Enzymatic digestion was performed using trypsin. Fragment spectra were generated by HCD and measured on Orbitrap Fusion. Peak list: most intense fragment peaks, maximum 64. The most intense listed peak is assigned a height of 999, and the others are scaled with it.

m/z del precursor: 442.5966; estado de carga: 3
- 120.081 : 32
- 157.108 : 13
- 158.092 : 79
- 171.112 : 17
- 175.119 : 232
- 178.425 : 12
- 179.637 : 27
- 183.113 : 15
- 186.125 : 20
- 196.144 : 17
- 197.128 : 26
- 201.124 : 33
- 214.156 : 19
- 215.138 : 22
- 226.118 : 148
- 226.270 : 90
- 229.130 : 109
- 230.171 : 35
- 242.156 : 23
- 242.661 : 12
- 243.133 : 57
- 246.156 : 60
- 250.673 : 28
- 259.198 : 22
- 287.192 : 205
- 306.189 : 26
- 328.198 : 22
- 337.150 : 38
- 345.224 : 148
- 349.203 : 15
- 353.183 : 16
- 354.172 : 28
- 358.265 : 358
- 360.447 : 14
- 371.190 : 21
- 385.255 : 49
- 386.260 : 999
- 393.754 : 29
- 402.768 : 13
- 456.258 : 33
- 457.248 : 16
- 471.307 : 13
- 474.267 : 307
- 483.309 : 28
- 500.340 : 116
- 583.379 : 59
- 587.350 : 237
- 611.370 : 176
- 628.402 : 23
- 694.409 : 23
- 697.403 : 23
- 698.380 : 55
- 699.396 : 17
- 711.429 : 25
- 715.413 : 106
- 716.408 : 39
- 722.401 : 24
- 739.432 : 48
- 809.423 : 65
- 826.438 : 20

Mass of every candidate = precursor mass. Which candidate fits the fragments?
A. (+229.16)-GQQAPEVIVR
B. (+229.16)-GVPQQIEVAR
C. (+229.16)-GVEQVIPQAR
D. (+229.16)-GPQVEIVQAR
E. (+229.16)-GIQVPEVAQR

(+229.16)-GVPQQIEVAR, option B. The number of matched b and y ions is 2 for A, 11 for B, 4 for C, 5 for D and 2 for E.

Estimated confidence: 99%
Fragment annotation: [(157.108, "y1-H2O"), (158.092, "y1-NH3"), (171.112, "internal VA"), (175.119, "y1"), (197.128, "internal VP"), (215.138, "internal IE-CO"), (226.118, "internal PQ"), (229.130, "y2-NH3"), (230.171, "intact tag"), (243.133, "internal IE"), (246.156, "y2"), (259.198, "a1"), (287.192, "b1"), (328.198, "y3-NH3"), (345.224, "y3"), (349.203, "y6-H2O 2+"), (353.183, "internal QIE-H2O"), (358.265, "a2"), (371.190, "internal QIE"), (386.260, "b2"), (456.258, "y4-H2O"), (474.267, "y4"), (483.309, "b3"), (583.379, "a4"), (587.350, "y5"), (611.370, "b4"), (697.403, "y6-H2O"), (698.380, "y6-NH3"), (715.413, "y6"), (722.401, "b5-NH3"), (739.432, "b5"), (826.438, "y7-NH3")]